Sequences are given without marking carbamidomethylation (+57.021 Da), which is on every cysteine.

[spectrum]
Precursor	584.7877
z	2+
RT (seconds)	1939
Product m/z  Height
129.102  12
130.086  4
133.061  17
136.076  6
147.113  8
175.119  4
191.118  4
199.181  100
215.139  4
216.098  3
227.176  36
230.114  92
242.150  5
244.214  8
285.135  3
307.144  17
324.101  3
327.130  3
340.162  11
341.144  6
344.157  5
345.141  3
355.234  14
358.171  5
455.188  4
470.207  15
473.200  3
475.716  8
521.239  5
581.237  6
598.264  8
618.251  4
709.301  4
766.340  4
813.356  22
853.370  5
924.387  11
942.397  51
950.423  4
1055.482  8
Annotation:
* 147.113 = y1+
* 307.144 = y2+
* 470.207 = y3+
* 598.264 = y4+
* 813.356 = y6+
* 942.397 = y7+
* 1055.482 = y8+
* 227.176 = b2+
* 129.102 = y1-H2O+
* 130.086 = y1-NH3+
* 581.237 = y4-NH3+
* 709.301 = y5-NH3+
* 924.387 = y7-H2O+
* 199.181 = a2+
* 216.098 = internal SQ
* 324.101 = internal YC
* 327.130 = internal ESQ-H2O
* 344.157 = internal SQQ
* 345.141 = internal ESQ
* 473.200 = internal ESQQ
* 136.076 = immonium Y
First choice: LIESQQYCK
Confidence in the match: very high, 99%
Theoretical neutral mass: 1167.5594 Da | Bond coverage: 7 of 8 | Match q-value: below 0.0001 | Protein's organism: Entamoeba histolytica | Measured neutral mass: 1167.561 Da | Order not fixed by the main ion series: S4-Q5

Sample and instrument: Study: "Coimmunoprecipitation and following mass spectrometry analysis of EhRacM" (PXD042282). Biological source: Entamoeba histolytica HM-1:IMSS. DSP crosslinking, anti-HA agarose immunoprecipitation, HA-peptide elution; SP3 cleanup, reduction/alkylation, on-bead trypsin digestion; nanoLC C18 reverse-phase, Orbitrap Fusion Lumos DDA with HCD; Mascot/Scaffold search. Experimental condition: strain: HM-1:IMSS; material: trophozoites; genotype: HA-EhRacM overexpression; treatment: DSP crosslinking; medium: BIS medium; extract: anti-HA co-immunoprecipitation eluate. Protein cleavage by trypsin. The mass spectrometer used for acquisition was Orbitrap Fusion Lumos.